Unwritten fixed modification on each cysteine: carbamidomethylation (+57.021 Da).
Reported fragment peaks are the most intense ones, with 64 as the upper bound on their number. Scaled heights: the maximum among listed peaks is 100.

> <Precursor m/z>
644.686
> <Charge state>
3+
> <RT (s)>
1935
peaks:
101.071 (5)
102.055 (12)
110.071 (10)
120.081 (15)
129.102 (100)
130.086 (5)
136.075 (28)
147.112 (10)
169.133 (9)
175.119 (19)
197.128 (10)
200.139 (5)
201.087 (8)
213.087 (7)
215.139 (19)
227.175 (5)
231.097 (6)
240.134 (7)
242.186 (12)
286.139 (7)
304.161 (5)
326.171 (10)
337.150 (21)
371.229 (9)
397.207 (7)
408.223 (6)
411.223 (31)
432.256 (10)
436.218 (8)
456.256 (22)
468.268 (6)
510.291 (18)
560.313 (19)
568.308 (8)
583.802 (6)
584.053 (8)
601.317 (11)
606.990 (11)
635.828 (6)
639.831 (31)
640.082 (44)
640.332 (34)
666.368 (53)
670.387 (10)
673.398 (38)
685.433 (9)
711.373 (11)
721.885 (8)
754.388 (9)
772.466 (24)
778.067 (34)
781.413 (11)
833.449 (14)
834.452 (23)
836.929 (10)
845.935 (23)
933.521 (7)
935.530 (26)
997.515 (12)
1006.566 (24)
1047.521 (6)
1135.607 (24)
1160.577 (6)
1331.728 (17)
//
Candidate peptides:
#1 LKETEPVEAYVIQKER (99%)
Modifications: none; Molecular formula: C86H142N22O28; Calculated monoisotopic mass: 1931.0364 Da; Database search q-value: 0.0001; Protein match: Microtubule-associated protein 1B (MAP1B, P46821)
Ions assigned: 175.119: y1; 304.161: y2; 432.256: y3; 560.313: y4; 673.398: y5; 772.466: y6; 935.530: y7; 468.268: y7(2+); 1006.566: y8; 1135.607: y9; 568.308: y9(2+); 1331.728: y11; 666.368: y11(2+); 781.413: y13(2+); 845.935: y14(2+); 606.990: y15(3+); 242.186: b2; 371.229: b3; 601.317: b5; 997.515: b9; 1160.577: b10; 721.885: y12-H2O(2+); 836.929: y14-H2O(2+); 326.171: int. EPV; 397.207: int. PVEA; 101.071: immonium Q; 102.055: immonium E; 136.075: immonium Y

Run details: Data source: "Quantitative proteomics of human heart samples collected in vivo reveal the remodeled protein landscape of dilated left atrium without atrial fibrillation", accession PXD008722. organism=Homo sapiens. The protein sample was treated with trypsin for digestion. Setup: Q Exactive, HCD.